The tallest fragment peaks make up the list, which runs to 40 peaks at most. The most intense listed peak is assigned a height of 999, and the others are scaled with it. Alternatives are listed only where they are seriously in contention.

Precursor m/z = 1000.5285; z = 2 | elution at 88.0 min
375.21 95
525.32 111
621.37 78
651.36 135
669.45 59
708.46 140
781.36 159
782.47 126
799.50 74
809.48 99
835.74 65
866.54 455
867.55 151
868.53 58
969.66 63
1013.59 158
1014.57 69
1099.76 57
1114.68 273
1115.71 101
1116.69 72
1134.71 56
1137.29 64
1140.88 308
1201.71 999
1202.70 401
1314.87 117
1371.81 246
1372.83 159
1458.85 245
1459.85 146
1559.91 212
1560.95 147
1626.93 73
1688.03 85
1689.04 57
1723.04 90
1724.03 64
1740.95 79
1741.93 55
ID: QAIQTSGISTFGTSFVDIK
Assignment confidence: 0.90
Modifications: none
Precursor mass error: +8.1 ppm
Matched intensity: 82%
Backbone bonds with an ion: 14 of 18
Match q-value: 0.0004
Source protein: Large ribosomal subunit protein bL9 (rplI, Q5ZZP2)
Observed mass: 1999.042 Da
Matched peaks: y3 375.21; b5-NH3 525.32; y5 621.37; b7-NH3 669.45; y6 708.46; b8 799.50; y7 809.48; y16-H2O++ 835.74; y8 866.54; y8 13C 867.55; b10-H2O 969.66; y9 1013.59; y9 13C 1014.57; y10 1114.68; y10 13C 1115.71; b11 1134.71; y11 1201.71; y11 13C 1202.70; y12 1314.87; y13 1371.81; y13 13C 1372.83; y14 1458.85; y14 13C 1459.85; y15 1559.91; y15 13C 1560.95; y16 1688.03; y16 13C 1689.04; b17-H2O 1723.04; b17 1740.95; b17 13C 1741.93

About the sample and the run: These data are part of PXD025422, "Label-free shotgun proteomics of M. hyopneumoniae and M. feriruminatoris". The study covers Mesomycoplasma hyopneumoniae 232 and Mycoplasma feriruminatoris. Recorded for this sample: strain: 232; material: cells; medium: Hayflick medium without glucose with 0.5% sodium pyruvate; time: 48 h growth. Digestion of the proteins employed trypsin. These are CID spectra acquired on LTQ Orbitrap Velos. MS2 resolution: low (0.5 m/z tolerance).